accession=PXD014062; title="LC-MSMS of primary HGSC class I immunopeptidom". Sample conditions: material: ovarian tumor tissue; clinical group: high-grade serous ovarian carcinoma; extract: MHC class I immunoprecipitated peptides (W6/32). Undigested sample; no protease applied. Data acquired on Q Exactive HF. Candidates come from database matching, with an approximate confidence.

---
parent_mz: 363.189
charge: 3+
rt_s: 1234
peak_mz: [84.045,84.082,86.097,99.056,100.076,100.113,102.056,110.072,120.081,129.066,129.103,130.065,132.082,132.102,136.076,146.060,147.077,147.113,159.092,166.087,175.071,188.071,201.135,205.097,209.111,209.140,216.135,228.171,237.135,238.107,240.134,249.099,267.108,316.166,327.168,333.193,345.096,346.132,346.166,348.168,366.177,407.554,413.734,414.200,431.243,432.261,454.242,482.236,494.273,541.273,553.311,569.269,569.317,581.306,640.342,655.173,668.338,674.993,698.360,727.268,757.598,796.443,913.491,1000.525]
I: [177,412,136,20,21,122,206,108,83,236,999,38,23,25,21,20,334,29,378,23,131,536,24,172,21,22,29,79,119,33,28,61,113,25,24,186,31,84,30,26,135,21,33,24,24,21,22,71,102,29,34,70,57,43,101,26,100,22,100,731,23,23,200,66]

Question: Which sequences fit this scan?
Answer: {"SSSKEHVKW": "firm"}

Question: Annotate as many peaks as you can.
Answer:
- 205.097: y1 +W
- 333.193: y2 +K
- 432.261: y3 +V
- 569.317: y4 +H
- 698.360: y5 +E
- 413.734: y6²⁺ +K
- 913.491: y7 +S
- 1000.525: y8 +S
- 175.071: b2 +SS
- 316.166: y2-NH3
- 147.077: a2
- 348.168: int(EHV-H2O)
- 366.177: int(EHV)
- 482.236: int(SKEH)
- 494.273: int(KEHV)
- 84.045: imm(E-H2O)
- 84.082: imm(K-NH3)
- 102.056: imm(E)
- 110.072: imm(H)
- 159.092: imm(W)

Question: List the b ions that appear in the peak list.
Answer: b2.

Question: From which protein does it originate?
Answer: ATP-dependent DNA helicase Q1 (RECQL, P46063), residues 164 to 172.